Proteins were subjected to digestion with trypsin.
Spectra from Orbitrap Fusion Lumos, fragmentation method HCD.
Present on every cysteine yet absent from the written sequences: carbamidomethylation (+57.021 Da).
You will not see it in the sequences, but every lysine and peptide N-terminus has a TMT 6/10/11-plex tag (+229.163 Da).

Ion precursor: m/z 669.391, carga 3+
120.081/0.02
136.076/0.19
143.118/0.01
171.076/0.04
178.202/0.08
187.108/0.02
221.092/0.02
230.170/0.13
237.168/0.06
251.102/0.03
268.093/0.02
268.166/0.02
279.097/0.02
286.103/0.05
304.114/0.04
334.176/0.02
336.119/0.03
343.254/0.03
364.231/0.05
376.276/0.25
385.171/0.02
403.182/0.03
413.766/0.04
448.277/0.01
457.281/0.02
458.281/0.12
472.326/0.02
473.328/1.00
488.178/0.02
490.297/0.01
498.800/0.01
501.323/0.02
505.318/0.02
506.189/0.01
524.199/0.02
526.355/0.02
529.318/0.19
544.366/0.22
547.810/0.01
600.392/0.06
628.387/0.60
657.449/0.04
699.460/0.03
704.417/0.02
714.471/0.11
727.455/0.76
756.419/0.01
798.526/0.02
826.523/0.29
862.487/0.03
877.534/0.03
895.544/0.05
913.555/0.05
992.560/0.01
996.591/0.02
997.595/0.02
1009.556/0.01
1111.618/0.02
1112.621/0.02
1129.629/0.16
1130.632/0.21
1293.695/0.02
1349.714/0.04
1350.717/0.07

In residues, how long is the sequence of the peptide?
It has 15 residues.

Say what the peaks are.
376.276 (y1), 473.328 (y2), 237.168 (y2²⁺), 544.366 (y3), 657.449 (y4), 714.471 (y5), 877.534 (y6), 992.560 (y7), 343.254 (b1), 458.281 (b2), 529.318 (b3), 628.387 (b4), 727.455 (b5), 826.523 (b6), 913.555 (b7), 1129.629 (b9), 1349.714 (b11), 526.355 (y3-H2O), 895.544 (b7-H2O), 996.591 (b8-H2O), 1111.618 (b9-H2O), 501.323 (a3), 600.392 (a4), 699.460 (a5), 798.526 (a6), 187.108 (VS internal), 221.092 (YG internal), 251.102 (DY-CO internal), 279.097 (DY internal), 286.103 (STD-H2O internal), 304.114 (STD internal), 334.176 (YGL internal), 336.119 (DYG internal), 403.182 (VSTD internal), 136.076 (Y immonium), 230.170 (cleaved tag), 997.595 (b8-H2O M+1), 1112.621 (b9-H2O M+1), 1130.632 (b9 M+1)

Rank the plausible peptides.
{"LDAVVVSTDYGLAPK": "near certain, 99%"}
Looks chimeric with: FVLDSAFLEGGHEK, charge 3, m/z 669.70; its peaks: 505.318 (y2), 704.417 (b4), 756.419 (y5), 862.487 (b6), 1009.556 (b7)